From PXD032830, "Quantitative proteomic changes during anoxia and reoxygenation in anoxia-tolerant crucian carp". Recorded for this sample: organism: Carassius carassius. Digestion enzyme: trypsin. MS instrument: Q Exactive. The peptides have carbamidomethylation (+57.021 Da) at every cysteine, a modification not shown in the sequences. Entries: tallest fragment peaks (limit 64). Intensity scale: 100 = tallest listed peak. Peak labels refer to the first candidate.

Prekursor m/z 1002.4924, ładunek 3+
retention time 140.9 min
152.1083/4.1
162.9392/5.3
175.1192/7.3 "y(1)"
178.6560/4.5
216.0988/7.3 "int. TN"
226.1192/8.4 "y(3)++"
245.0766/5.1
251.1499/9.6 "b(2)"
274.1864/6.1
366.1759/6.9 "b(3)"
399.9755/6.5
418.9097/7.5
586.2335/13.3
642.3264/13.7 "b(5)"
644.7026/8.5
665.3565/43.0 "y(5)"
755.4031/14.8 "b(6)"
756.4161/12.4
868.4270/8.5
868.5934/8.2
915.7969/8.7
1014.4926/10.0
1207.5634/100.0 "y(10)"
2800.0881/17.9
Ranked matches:
#1 HLDYLISATNETNVNIPQMADTLFER [0.90]
Explained intensity: 62%
Backbone bonds with an ion: 8 of 25
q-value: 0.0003
Order not shown by the fragments: H1-L2, Y4-L5, S7-I16, P17-D21, T22-L23, F24-E25